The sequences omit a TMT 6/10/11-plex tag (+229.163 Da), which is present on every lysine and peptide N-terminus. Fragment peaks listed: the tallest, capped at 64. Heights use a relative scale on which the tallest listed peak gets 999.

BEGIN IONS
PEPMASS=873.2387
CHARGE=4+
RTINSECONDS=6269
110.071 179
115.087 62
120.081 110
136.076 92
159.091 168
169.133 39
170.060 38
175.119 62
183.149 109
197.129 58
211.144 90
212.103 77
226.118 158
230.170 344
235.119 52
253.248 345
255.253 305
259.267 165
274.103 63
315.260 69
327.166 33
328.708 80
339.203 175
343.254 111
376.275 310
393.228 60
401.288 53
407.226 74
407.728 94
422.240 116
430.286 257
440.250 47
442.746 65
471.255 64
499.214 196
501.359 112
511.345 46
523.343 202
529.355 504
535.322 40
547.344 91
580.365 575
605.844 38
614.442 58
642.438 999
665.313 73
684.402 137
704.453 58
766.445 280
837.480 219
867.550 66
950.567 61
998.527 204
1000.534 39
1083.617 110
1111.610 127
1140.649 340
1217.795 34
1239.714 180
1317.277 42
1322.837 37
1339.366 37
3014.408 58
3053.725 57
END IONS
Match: ISVLPQTGDVPLQTLYSLNGDVIAWGFK
Match probability: 90%
PTMs: only the fixed ones
Formula: C157[13C]8H259N35[15N]2O45
Theoretical neutral mass: 3488.9325 Da
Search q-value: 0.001
Residues the ladder does not order: P5-Q6, T7-D9, P11-V22
Identified fragments:
376.275 y1
523.343 y2
580.365 y3
766.445 y4
837.480 y5
950.567 y6
343.254 b1
430.286 b2
529.355 b3
642.438 b4
867.550 b6
1140.649 b9
1239.714 b10
511.345 b3-H2O
315.260 a1
501.359 a3
614.442 a4
169.133 int. VP-CO
183.149 int. LP-CO
197.129 int. VP
211.144 int. LP
226.118 int. PQ
274.103 int. TGD
327.166 int. PQT
339.203 int. LPQ
440.250 int. LPQT
499.214 int. PQTGD
120.081 immonium F
136.076 immonium Y
159.091 immonium W
230.170 intact tag

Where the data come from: Organism of origin: Lathyrus oleraceus subsp. oleraceus. Sample details: material: seed protein isolate. Cleavage enzyme: trypsin. Source instrument: Q Exactive.